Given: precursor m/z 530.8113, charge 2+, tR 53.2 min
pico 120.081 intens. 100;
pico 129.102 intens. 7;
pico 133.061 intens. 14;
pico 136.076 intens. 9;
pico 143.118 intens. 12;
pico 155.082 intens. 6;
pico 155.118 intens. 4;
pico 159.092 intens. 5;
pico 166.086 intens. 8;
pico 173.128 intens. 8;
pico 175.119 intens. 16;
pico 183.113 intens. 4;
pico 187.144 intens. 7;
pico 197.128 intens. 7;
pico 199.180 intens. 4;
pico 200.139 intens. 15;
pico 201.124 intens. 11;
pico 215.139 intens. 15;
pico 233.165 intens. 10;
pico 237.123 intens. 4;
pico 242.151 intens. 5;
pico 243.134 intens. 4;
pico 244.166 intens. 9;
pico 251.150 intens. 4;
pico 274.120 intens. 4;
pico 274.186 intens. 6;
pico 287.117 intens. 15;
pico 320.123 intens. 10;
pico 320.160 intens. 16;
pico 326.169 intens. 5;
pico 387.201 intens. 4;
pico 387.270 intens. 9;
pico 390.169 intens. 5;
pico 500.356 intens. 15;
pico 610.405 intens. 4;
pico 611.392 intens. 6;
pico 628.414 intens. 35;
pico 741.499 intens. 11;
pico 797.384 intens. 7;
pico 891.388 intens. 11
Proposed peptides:
#1 GDFIQLLVR [high, 99%]
PTMs: none
Calculated monoisotopic mass: 1059.6077 Da
Precursor error: +0.3 ppm
Intensity explained: 47%
Backbone bonds with an ion: 6 of 8
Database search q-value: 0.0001
Source protein: Cytosolic 10-formyltetrahydrofolate dehydrogenase (Aldh1l1, Q8R0Y6)
Location: 385-393
Precursor neutral mass: 1059.608 Da
Residues whose order the peaks leave open: G1-F3
Assignments: immonium F = 120.081 | y1+ = 175.119 | IQ internal = 242.151 | y2+ = 274.186 | b3+ = 320.123 | y3+ = 387.270 | y4+ = 500.356 | y5-NH3+ = 611.392 | y5+ = 628.414 | y6+ = 741.499

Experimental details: Biological source: Mus musculus. For digestion, trypsin was used. Fragmentation by HCD; spectra measured on Q Exactive HF.